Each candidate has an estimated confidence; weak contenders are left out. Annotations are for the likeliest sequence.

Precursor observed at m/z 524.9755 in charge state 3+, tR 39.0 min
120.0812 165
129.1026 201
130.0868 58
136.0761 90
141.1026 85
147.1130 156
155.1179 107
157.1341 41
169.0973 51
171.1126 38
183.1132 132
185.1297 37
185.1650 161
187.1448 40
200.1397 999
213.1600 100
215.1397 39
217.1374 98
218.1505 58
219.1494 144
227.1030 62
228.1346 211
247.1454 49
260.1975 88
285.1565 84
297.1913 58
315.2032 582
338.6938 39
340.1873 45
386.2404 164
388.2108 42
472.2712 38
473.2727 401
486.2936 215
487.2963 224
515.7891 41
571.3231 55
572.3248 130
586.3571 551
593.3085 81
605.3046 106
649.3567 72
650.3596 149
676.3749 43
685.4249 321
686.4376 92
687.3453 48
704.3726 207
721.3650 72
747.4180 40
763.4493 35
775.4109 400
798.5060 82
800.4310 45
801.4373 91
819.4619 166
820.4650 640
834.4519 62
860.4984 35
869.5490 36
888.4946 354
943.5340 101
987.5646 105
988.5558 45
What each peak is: 147.1130 y1 +K | 218.1505 y2 +A | 315.2032 y3 +P | 386.2404 y4 +A | 473.2727 y5 +S | 586.3571 y6 +L | 685.4249 y7 +V | 798.5060 y8 +L | 869.5490 y9 +A | 605.3046 b6 | 704.3726 b7 +V | 775.4109 b8 +A | 388.2108 b8(2+) | 888.4946 b9 +L | 987.5646 b10 +V | 129.1026 y1-H2O | 130.0868 y1-NH3 | 200.1397 y2-H2O | 297.1913 y3-H2O | 228.1346 y5-H2O(2+) | 687.3453 b7-NH3 | 676.3749 a7 | 747.4180 a8 | 860.4984 a9 | 141.1026 AP-CO internal | 157.1341 AL-CO internal | 169.0973 AP internal | 171.1126 VA internal | 185.1297 AL internal | 185.1650 LV-CO internal | 213.1600 LV internal | 285.1565 GGVA internal | 120.0812 imm F | 686.4376 y7 M+1 | 988.5558 b10 M+1
Shortlist: {"KFSQGGVALVLSAPAK": 0.99}
PTMs: none | Chemical formula: C72H121N19O20 | Precursor error: +0.7 ppm | Matched intensity: 66% | Bond coverage: 10 of 15 | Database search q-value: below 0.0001 | Observed mass: 1571.905 Da | Residues the ladder does not order: K1-G6

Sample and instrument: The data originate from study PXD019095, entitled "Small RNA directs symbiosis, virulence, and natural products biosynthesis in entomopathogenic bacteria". The analysed material came from Photorhabdus laumondii. enzyme=trypsin. Instrument = Q Exactive.